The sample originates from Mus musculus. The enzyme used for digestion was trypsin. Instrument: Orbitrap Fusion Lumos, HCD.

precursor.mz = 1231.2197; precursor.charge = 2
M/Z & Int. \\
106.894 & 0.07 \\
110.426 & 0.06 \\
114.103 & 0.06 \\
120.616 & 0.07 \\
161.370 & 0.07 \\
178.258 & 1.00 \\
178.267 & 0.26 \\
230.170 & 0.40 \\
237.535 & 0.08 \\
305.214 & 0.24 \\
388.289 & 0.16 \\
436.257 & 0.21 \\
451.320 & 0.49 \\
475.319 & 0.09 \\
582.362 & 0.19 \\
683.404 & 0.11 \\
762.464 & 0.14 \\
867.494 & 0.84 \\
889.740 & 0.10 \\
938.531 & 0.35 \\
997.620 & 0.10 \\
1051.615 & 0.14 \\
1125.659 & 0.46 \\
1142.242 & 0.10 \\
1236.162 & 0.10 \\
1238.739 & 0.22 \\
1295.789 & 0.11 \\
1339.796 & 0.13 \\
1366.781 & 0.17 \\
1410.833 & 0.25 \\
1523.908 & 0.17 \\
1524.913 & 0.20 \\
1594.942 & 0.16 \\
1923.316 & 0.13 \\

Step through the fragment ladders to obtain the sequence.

The precursor ion (m/z 1231.2197, charge 2+) has a neutral mass of 2460.425 Da.

y ladder (C-terminus first), start = water + proton (19.018):
y1 451.320: +432.302 = K(+304.21)
y2 582.362: +131.042 = M
y3 683.404: +101.042 = T
y5 867.494: +184.090 = perhaps P + S (order unknown)
y6 938.531: +71.037 = A
y7 1051.615: +113.084 = L/I
Last y -> MH+ (whole peptide): 1409.82 = an unassigned stretch

From a start of one proton (1.007), the b ions read from the N-terminal end:
b1 436.257: +435.250 = M with the terminal +304.21
b 1125.659: +689.402 = an unassigned stretch
b 1238.739: +113.080 = L/I
b 1339.796: +101.057 = T
b 1410.833: +71.037 = A
b 1523.908: +113.075 = L/I
b 1594.942: +71.034 = A

The steps fix (tmtpro)-M<689.402>LTALA<184.090>TMK(tmtpro), where a mass stands for residues that they leave open. I and L are not distinguished.

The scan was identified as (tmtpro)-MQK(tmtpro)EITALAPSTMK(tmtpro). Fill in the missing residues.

The gap of 689.402 is QK(tmtpro)E, calculated 689.403.
The gap of 184.090 is PS, calculated 184.085.
Calculated mass 2460.427 Da; observed 2460.425 Da.

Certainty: secure
Labelled peaks: 305.214 is cleaved tag | 436.257 is b1 | 451.320 is y1 | 582.362 is y2 | 683.404 is y3 | 762.464 is b8(2+) | 867.494 is y5 | 938.531 is y6 | 1051.615 is y7 | 1125.659 is b4 | 1238.739 is b5 | 1339.796 is b6 | 1410.833 is b7 | 1523.908 is b8 | 1524.913 is b8 13C | 1594.942 is b9